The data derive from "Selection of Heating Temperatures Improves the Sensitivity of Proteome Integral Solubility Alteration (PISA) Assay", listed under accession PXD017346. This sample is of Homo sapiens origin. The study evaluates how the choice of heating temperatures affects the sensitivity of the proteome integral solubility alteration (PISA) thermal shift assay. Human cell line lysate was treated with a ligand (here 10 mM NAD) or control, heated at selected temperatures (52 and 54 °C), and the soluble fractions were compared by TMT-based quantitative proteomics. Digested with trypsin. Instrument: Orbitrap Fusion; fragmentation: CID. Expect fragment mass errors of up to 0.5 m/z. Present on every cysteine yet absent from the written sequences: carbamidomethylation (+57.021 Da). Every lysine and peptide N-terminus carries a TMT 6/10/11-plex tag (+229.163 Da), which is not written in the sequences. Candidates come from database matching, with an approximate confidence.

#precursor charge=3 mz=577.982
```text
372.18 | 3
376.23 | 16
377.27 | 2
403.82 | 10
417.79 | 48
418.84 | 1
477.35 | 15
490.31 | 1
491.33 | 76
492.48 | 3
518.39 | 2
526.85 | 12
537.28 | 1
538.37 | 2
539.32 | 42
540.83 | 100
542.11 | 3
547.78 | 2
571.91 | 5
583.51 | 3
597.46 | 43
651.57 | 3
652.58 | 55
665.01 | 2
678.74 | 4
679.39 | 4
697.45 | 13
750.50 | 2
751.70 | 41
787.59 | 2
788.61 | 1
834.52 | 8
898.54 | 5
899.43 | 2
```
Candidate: GSYCHFVLYK
Estimated confidence: 0.99
Formula: C76[13C]8H124N16[15N]2O19S
Bond coverage: 5 of 9
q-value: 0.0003
Protein match: Pseudouridylate synthase 7 homolog (PUS7, Q96PZ0)
Protein positions: 255-264
Species: Homo sapiens
Assigned peaks: 540.83: b7++ | 491.33: b6++ | 652.58: y3 | 417.79: b5++ | 597.46: b8++ | 539.32: y2 | 751.70: y4 | 376.23: y1 or y4++ | 697.45: b4 | 834.52: b5 | 898.54: y5 | 899.43: y5 iso1